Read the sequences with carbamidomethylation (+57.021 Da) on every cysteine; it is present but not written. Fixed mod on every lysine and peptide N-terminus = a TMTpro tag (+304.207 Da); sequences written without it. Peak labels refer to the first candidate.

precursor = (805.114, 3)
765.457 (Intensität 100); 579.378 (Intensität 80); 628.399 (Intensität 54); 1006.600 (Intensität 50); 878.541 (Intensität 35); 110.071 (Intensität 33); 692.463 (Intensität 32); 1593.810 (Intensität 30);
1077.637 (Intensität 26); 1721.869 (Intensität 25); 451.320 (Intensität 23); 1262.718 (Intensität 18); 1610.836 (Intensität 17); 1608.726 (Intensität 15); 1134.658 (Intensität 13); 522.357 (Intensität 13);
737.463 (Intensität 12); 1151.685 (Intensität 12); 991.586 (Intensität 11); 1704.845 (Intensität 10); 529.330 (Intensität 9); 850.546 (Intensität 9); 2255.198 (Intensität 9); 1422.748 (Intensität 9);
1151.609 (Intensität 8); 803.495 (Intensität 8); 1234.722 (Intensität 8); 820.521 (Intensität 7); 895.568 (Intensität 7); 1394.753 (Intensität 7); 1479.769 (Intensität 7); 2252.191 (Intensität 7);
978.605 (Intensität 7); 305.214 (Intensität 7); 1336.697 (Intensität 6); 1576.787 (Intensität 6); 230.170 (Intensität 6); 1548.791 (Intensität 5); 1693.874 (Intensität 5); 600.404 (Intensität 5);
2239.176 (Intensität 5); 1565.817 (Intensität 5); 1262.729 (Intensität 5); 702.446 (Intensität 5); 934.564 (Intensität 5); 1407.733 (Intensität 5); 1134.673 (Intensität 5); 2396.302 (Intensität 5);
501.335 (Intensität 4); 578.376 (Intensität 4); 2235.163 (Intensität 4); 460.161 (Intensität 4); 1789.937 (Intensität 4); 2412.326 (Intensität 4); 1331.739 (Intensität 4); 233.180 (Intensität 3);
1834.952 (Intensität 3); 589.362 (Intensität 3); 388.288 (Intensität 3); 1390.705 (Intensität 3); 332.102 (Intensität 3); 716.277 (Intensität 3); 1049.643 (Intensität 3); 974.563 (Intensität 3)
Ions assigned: 451.320 = y(1); 522.357 = y(2); 579.378 = y(3); 692.463 = y(4); 820.521 = y(5); 934.564 = y(6); 991.586 = y(7); 1151.609 = y(8); 1336.697 = y(10); 1407.733 = y(11); 529.330 = b(2); 628.399 = b(3); 765.457 = b(4); 878.541 = b(5); 1006.600 = b(6); 1077.637 = b(7); 1134.658 = b(8); 1262.718 = b(9); 1422.748 = b(10); 1479.769 = b(11); 1593.810 = b(12); 1721.869 = b(13); 1834.952 = b(14); 803.495 = y(5)-NH3; 974.563 = y(7)-NH3; 1390.705 = y(11)-NH3; 1576.787 = b(12)-NH3; 1704.845 = b(13)-NH3; 501.335 = a(2); 600.404 = a(3); 737.463 = a(4); 850.546 = a(5); 978.605 = a(6); 1049.643 = a(7); 1234.722 = a(9); 1394.753 = a(10); 1565.817 = a(12); 1693.874 = a(13); 332.102 = CGN internal; 460.161 = QCGN internal; 110.071 = immonium H; 305.214 = tag ion
Top candidate: E[-18.0106]IVHIQAGQCGNQIGAK
Assignment confidence: toss-up
Lower-ranked matches: E[-18.0106]IVHLQAGQCGNQIGAK [toss-up]
Leucine and isoleucine cannot be told apart here.

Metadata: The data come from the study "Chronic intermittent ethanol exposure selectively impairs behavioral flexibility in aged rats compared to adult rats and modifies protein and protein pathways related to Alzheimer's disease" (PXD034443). This sample is of Rattus norvegicus origin. enzyme=trypsin. MS used: Q Exactive HF.